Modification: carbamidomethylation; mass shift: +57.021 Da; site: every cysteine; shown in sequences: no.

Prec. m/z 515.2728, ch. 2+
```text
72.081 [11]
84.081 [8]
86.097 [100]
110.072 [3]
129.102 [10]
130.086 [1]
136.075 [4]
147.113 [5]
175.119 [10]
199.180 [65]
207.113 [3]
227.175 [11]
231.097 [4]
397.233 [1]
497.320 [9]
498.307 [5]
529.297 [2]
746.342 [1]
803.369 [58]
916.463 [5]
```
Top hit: IIGGCGPIDK (99%)
Mods: only the fixed ones; Matched intensity: 83%; Bonds covered: 4 of 9; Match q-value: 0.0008; Taxon: Pseudomonas putida; Neutral mass: 1028.531 Da
Ions assigned: 147.113 y1+; 529.297 y5+; 746.342 y7+; 803.369 y8+; 227.175 b2+; 129.102 y1-H2O+; 130.086 y1-NH3+; 199.180 a2+; 84.081 imm. K-NH3; 86.097 imm. L/I

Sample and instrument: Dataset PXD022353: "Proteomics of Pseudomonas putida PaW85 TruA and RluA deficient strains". Sample organism: Pseudomonas putida KT2440. Recorded for this sample: strain: PaW85 (KT2440 isogenic); material: whole cells; genotype: wild type; medium: M9 glucose + casamino acids; time: mid-log phase. The proteins underwent trypsin digestion. Source instrument: LTQ Orbitrap XL.